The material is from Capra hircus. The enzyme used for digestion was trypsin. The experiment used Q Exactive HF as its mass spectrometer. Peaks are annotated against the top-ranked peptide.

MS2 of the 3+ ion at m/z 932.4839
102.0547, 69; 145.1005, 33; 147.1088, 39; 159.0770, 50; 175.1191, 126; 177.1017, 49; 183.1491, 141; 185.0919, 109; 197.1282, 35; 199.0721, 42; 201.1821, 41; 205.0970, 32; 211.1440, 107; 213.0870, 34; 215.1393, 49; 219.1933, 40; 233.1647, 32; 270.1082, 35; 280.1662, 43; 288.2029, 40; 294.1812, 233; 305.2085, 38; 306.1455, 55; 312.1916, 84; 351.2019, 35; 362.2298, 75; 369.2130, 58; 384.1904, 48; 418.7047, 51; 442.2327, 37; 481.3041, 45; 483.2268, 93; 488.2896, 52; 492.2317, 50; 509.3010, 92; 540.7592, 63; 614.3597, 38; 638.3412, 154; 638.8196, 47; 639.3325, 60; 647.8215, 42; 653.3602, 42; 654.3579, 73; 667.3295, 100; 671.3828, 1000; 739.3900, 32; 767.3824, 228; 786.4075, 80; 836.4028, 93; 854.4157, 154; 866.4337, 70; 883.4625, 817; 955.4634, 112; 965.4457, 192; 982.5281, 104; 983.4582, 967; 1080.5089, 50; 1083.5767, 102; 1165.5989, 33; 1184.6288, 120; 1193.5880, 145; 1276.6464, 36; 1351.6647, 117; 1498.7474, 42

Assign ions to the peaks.
175.1191,y1 +R
288.2029,y2 +L
614.3597,y5 +PTQ
671.3828,y6 +G
786.4075,y7 +D
883.4625,y8 +P
442.2327,y8^2
982.5281,y9 +V
1083.5767,y10 +T
1184.6288,y11 +T
362.2298,b1 +(+304.21)-G
509.3010,b2 +F
638.3412,b3 +E
767.3824,b4 +E
854.4157,b5 +S
983.4582,b6 +E
1080.5089,b7 +P
1193.5880,b8 +L
1351.6647,b10 +TG
1498.7474,b11 +F
654.3579,y6-17
866.4337,y8-17
836.4028,b5-18
965.4457,b6-18
1276.6464,b9-18
481.3041,a2
739.3900,a4
955.4634,a6
1165.5989,a8
159.0770,TG internal
177.1017,GF-28 internal
183.1491,PL-28 internal
185.0919,PD-28 internal
197.1282,VP internal
205.0970,GF internal
211.1440,PL internal
213.0870,PD internal
215.1393,LT internal
270.1082,PDG internal
294.1812,PLT-18 internal
306.1455,TGF internal
312.1916,PLT internal
369.2130,PLTG internal
102.0547,imm E

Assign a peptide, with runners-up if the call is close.
- (+304.21)-GFEESEPLTGFLTTVPDGPTQLR (secure, 99%)

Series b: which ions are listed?
b1, b2, b3, b4, b5, b6, b7, b8, b10 and b11.

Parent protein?
Tenascin XB (A0A8C2S995), residues 338 to 360; number of other genes with the same peptide: 2.

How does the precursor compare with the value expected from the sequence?
Theory gives m/z 932.4850; the error is then -1.2 ppm.

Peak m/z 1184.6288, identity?
m/z 1184.6288 is identified as y11, representing the last 11 residues (TTVPDGPTQLR), charge 1+.